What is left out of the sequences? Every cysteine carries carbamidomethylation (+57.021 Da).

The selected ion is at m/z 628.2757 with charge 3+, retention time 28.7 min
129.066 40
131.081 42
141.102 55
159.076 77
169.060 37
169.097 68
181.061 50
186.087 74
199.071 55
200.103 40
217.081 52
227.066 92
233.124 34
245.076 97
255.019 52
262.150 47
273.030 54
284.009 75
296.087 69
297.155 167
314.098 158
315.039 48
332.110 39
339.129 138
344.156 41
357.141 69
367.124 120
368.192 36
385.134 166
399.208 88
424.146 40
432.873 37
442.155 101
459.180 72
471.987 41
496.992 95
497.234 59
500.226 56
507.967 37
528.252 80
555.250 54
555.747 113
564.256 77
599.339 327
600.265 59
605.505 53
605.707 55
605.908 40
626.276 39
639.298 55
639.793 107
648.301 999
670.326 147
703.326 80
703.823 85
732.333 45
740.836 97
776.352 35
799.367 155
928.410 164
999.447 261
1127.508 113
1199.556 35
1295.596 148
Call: EDSAGQPAQAEEAAEHSR
Assignment confidence: 99%
Runners-up: none in contention
Formula: C74H115N25O33
Theoretical neutral mass: 1881.8089 Da
Precursor mass error: -1.9 ppm
Matched intensity: 72%
Organism: Homo sapiens
Observed mass: 1881.805 Da
Order not fixed by the main ion series: E1-D2, G5-Q6, P7-A8, S17-R18
Marked peaks:
129.066 40 int(AG)
131.081 42 int(SA-CO)
141.102 55 int(PA-CO)
159.076 77 int(SA)
169.060 37 none
169.097 68 int(PA)
181.061 50 none
186.087 74 int(GQ)
199.071 55 none
200.103 40 int(AQ)
217.081 52 a2+
227.066 92 b2-H2O+
233.124 34 none
245.076 97 b2+
255.019 52 none
262.150 47 y2+
273.030 54 none
284.009 75 none
296.087 69 none
297.155 167 int(QPA)
314.098 158 b3-H2O+
315.039 48 none
332.110 39 b3+
339.129 138 none
344.156 41 int(SAGQ)
357.141 69 none
367.124 120 none
368.192 36 int(PAQA)
385.134 166 b4-H2O+
399.208 88 y3+
424.146 40 none
432.873 37 none
442.155 101 b5-H2O+
459.180 72 none
471.987 41 none
496.992 95 none
497.234 59 int(PAQAE)
500.226 56 y9++
507.967 37 none
528.252 80 y4+
555.250 54 y10-H2O++
555.747 113 y10-NH3++
564.256 77 y10++
599.339 327 none
600.265 59 none
605.505 53 none
605.707 55 none
605.908 40 none
626.276 39 int(PAQAEE)
639.298 55 y12-H2O++
639.793 107 y12-NH3++
648.301 999 y12++
670.326 147 y6+
703.326 80 y13-H2O++
703.823 85 y13-NH3++
732.333 45 y14-NH3++
740.836 97 y14++
776.352 35 y15++
799.367 155 y7+
928.410 164 y8+
999.447 261 y9+
1127.508 113 y10+
1199.556 35 none
1295.596 148 y12+

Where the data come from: Sampled organism(s): Homo sapiens. Fragmentation type: HCD.